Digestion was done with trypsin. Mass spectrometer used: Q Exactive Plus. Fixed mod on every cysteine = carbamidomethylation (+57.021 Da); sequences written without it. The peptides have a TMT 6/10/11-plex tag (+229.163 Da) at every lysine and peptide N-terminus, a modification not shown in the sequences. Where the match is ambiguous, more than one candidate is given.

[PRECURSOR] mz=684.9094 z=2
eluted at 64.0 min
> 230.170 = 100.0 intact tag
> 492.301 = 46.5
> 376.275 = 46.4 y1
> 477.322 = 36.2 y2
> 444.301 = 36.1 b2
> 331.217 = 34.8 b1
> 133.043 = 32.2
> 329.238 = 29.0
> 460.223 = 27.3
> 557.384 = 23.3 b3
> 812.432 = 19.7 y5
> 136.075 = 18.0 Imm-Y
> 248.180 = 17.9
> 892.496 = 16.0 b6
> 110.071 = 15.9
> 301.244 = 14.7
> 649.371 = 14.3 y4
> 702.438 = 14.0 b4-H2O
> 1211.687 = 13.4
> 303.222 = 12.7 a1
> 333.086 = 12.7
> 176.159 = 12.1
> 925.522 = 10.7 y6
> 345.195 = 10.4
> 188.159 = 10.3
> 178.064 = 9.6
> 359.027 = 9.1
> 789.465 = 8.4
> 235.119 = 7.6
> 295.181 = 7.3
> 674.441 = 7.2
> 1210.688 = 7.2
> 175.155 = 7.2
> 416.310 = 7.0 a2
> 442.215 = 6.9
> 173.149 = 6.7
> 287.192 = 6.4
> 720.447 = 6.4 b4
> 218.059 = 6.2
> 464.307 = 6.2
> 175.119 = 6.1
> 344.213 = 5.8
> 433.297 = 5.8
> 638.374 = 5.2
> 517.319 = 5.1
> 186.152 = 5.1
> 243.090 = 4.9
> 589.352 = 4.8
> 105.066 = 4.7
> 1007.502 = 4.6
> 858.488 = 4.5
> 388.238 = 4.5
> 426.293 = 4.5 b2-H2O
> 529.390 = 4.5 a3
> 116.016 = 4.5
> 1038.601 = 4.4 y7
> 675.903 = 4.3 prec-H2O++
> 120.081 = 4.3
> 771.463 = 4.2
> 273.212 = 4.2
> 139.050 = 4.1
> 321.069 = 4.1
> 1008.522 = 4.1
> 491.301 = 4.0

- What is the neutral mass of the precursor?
  1367.804 Da, where the mass equals 2 times (m/z − 1.00728).

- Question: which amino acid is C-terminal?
  Lysine, K.

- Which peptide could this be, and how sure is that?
  * TLIYGDTK (prob. 0.99)

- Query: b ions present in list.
  b1, b2, b3, b4 and b6.

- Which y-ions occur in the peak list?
  y1, y2, y4, y5, y6 and y7.

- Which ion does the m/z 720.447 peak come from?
  m/z 720.447 = b4; the first 4 residues (TLIY), charge 1+.

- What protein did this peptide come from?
  Ig-like domain-containing protein (A6H7J7), residues 66 to 73.